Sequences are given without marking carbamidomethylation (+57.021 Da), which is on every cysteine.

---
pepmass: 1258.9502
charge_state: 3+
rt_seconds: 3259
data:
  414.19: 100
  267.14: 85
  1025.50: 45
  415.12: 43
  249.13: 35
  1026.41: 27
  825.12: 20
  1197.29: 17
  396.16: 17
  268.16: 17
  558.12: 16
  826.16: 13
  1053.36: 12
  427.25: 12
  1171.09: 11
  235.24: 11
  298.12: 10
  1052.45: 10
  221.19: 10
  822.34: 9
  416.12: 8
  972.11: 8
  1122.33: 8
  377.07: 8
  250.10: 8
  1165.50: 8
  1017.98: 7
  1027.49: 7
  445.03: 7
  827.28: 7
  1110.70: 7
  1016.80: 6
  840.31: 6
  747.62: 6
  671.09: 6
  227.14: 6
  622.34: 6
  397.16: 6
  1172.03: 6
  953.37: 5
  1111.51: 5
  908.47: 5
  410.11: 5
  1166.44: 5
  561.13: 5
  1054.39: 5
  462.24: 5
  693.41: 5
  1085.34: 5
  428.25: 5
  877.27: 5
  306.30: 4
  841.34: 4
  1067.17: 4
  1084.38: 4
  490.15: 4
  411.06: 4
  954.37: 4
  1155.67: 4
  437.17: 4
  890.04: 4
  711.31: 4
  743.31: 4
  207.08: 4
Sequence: EHFPEAEMIAGTATAGIPHAALAADHLNLPMCYVR - high
Mods: only the fixed ones
Theoretical neutral mass: 3773.8116 Da
Precursor error: +4.5 ppm
Intensity explained: 50%
Cleavages seen: 9 of 34
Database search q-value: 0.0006
Source protein: Orotate phosphoribosyltransferase (pyrE, P25972)
Taxon: Bacillus subtilis
Neutral mass: 3773.829 Da
Peak assignments: 414.19 b3+, 267.14 b2+, 1025.50 y18++, 249.13 b2-H2O+, 825.12 y6+ or b25+++, 396.16 b3-H2O+, 1052.45 y8+, 822.34 b7-H2O+, 972.11 b19-H2O++, 1165.50 y9+, 840.31 b7+, 622.34 b5-H2O+, 397.16 b3-H2O+ isotope, 953.37 b8-H2O+, 1166.44 y9+ isotope, 1084.38 b9+, 954.37 b8-H2O+ isotope, 1155.67 b10+, 437.17 y3+

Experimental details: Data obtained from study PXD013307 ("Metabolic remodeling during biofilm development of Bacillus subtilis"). Taxonomy: Bacillus subtilis subsp. subtilis NCIB 3610 = ATCC 6051 = DSM 10. Conditions of this sample: strain: NCIB 3610; material: pellicle biofilm cells; time: 32 h. The sample was digested using trypsin. The fragmentation method was HCD. Fragments were measured at unit resolution, so match them within 0.5 m/z.